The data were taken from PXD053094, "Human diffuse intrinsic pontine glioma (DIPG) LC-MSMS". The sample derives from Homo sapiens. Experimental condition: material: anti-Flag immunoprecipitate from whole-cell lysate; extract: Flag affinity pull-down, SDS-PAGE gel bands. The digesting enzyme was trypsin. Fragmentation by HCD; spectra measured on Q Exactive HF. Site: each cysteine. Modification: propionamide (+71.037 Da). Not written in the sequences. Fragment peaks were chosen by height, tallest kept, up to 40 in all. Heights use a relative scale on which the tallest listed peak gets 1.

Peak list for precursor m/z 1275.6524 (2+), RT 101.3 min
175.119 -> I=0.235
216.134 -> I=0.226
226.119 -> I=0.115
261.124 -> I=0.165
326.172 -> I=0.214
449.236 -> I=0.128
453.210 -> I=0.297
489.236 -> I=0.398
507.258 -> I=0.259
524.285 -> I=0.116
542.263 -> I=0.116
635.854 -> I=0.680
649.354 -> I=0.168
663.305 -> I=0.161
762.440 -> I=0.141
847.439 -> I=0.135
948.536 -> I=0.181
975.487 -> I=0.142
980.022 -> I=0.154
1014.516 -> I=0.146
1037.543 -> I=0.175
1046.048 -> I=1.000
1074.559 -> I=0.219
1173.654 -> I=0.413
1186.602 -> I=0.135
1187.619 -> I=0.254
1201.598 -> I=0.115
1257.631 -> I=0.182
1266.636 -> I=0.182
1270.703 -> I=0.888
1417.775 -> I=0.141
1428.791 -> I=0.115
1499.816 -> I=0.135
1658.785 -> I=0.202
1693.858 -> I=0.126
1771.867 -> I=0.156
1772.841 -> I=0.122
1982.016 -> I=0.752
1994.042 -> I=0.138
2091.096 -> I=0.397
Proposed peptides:
1) DESKPPFSYAQLIVQAISSAQDR	99%
Modified residues: none
Chemical formula: C112H176N30O38
Precursor error: +5.5 ppm
Share of listed intensity explained: 34%
Bond coverage: 10 of 22
Protein: Forkhead box protein K1 (FOXK1, P85037)
Residues: 302-324
Taxon: Homo sapiens
Observed mass: 2549.290 Da
Order not shown by the fragments: D1-K4, P6-Y9, Q11-I13, A16-I17, A20-D22
Fragment ions: 175.119 y1 | 489.236 y4 | 663.305 y6 | 847.439 y8 | 975.487 y9 | 1037.543 y19-NH3 2+ | 1046.048 y19 2+ | 1074.559 y10 | 1266.636 parent-H2O 2+ | 1428.791 y13 | 1499.816 y14 | 1994.042 y18 | 2091.096 y19